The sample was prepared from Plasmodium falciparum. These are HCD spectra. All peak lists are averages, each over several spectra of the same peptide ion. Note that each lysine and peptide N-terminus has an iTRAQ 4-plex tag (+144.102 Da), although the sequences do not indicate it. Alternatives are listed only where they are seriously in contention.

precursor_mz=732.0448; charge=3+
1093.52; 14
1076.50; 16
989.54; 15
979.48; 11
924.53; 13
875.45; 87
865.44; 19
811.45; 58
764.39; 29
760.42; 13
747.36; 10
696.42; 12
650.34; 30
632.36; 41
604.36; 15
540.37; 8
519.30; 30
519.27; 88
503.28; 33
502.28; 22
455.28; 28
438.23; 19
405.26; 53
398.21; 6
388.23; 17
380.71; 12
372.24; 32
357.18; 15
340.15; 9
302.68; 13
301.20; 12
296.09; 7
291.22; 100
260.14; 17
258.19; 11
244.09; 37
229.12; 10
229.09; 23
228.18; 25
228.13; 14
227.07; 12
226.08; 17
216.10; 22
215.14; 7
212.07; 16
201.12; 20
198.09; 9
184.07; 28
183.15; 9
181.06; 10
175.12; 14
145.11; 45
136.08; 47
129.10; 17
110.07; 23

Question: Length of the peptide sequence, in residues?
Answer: It contains 17 residues.

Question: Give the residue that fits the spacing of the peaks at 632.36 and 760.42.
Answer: The observed gap, 128.06, agrees with the residue mass of glutamine (Q), 128.06.

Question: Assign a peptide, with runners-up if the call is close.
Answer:
#1 LGGM(ox)IQDLINNTNMNNK: 0.99

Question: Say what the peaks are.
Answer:
y1	291.22
b7	875.45
b7-CH4SO	811.45
y2	405.26
cleaved tag	145.11
b5	632.36
internal QD	244.09
b3	372.24
y3	519.30
y4	650.34
y5	764.39
b4-CH4SO	455.28
internal NN	229.09
internal NT	216.10
y3-NH3	502.28
internal DL-CO	201.12
y6	865.44
y2-NH3	388.23
y8-NH3	1076.50
internal IQD	357.18
a5	604.36
internal IN	228.13
y8	1093.52
b6	760.42
b8-CH4SO	924.53
b6-CH4SO	696.42
b1	258.19
y7	979.48
internal DL	229.12
y5-NH3	747.36
internal NT-H2O	198.09

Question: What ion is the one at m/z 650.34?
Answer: The ion y4 accounts for m/z 650.34: the last 4 residues (MNNK), charge 1+.

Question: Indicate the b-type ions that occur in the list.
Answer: b1, b3, b5, b6 and b7.